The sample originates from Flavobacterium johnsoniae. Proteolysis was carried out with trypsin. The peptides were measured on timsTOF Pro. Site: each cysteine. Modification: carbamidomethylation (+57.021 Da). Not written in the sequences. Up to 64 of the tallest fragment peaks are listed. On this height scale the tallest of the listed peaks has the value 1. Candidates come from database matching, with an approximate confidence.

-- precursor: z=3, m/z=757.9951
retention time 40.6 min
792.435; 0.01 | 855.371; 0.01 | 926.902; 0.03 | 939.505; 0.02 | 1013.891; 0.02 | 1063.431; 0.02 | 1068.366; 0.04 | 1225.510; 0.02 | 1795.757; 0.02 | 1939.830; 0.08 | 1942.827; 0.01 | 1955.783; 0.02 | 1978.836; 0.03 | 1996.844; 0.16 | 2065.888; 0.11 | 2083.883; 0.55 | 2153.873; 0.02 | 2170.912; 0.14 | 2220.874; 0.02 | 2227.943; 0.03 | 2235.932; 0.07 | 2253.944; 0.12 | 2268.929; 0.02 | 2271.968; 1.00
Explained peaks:
ion	m/z
y7	792.44
y8	939.51
y15	1795.76
y16++	926.90
y17	1939.83
y18	1996.84
y19	2083.88
y20	2170.91
b11	1068.37
b19++	1013.89
b20++	1063.43
y18-H2O	1978.84
y19-H2O	2065.89
y20-NH3	2153.87
precursor	2271.97
Likeliest peptide: TSSGSGSGFFDQHFSQPFSVK + a potassium ion in place of a proton (+37.956 Da) (site open), strong, 90%
Precursor neutral mass: 2270.963 Da